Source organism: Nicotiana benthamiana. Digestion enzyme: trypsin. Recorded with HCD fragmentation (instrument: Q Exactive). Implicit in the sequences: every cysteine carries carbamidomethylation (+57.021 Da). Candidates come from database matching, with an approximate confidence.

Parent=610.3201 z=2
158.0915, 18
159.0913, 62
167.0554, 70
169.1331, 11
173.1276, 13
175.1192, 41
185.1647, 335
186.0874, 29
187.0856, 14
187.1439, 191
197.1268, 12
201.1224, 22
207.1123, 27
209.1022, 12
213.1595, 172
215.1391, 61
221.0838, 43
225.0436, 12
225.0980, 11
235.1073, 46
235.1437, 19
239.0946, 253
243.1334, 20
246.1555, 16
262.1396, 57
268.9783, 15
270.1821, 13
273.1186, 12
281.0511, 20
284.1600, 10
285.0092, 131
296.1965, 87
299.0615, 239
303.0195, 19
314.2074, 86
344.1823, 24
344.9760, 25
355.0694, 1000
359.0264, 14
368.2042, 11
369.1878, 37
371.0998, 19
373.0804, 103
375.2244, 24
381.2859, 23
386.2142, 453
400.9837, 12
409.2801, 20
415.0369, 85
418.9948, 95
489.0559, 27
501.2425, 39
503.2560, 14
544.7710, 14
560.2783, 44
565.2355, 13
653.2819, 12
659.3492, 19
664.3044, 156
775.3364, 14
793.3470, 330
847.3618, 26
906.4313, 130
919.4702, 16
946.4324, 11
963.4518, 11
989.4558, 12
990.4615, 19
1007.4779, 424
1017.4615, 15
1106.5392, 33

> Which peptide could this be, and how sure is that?
1. IVTIEYDPNR (confidence 99%)

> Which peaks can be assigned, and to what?
y1-NH3 = 158.0915 | int VT-CO = 173.1276 | y1 = 175.1192 | a2 = 185.1647 | int TI-CO = 187.1439 | int TI-H2O = 197.1268 | int VT = 201.1224 | b2 = 213.1595 | int TI = 215.1391 | int IE = 243.1334 | b3-H2O = 296.1965 | b3 = 314.2074 | int TIE = 344.1823 | y3-H2O = 368.2042 | y3-NH3 = 369.1878 | y3 = 386.2142 | b4-H2O = 409.2801 | y4 = 501.2425 | y9-H2O^2+ = 544.7710 | y5 = 664.3044 | y6-H2O = 775.3364 | y6 = 793.3470 | y7 = 906.4313 | y8 = 1007.4779 | y9 = 1106.5392

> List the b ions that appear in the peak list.
b2 and b3.

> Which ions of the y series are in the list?
y1, y3, y4, y5, y6, y7, y8 and y9.